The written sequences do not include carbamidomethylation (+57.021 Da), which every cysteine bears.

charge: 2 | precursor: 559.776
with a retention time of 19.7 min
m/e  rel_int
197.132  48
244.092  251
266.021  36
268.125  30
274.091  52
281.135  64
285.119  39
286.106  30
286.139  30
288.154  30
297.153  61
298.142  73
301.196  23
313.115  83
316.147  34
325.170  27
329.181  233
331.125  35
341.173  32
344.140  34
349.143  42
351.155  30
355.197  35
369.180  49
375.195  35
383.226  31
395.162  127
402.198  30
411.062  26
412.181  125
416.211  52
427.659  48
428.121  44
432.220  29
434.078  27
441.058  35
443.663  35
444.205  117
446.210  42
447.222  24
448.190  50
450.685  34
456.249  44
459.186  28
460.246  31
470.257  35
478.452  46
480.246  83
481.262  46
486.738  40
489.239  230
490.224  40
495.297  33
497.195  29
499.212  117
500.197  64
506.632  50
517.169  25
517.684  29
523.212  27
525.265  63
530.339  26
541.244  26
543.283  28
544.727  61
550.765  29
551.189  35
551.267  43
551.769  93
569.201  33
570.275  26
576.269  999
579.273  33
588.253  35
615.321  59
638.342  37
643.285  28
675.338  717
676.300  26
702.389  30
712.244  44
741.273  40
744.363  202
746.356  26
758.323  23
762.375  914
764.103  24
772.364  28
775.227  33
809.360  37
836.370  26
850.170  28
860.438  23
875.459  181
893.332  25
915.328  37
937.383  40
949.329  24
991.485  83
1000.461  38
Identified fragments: 244.092 b3 | 331.125 int(SGGE) | 375.195 y3 | 416.211 a5 | 432.220 y4 | 444.205 b5 | 486.738 y10-H2O^2 | 489.239 y5 | 525.265 b6-H2O | 543.283 b6 | 550.765 precursor-H2O^2 | 551.267 precursor-NH3^2 | 576.269 y6 | 675.338 y7 | 744.363 b9 | 762.375 y8 | 875.459 y9
Potential peptides:
  GADISVSGGEAR	99%
Modifications: none
Formula: C44H75N15O19
Calculated monoisotopic mass: 1117.5364 Da
Share of listed intensity explained: 52%
Cleavages seen: 7 of 11
From protein: UDP-N-acetylglucosamine 1-carboxyvinyltransferase (murA, B8GZB1)
Protein positions: 347-358
Neutral mass: 1117.537 Da
Residues the ladder does not order: G1-D3, E10-R12

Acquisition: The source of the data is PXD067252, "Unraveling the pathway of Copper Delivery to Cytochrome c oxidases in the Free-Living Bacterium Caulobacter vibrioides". Material from Caulobacter vibrioides NA1000 was analysed. The sample: strain: NA1000; material: whole cells. The digest was prepared with trypsin. Spectrometer: timsTOF Pro.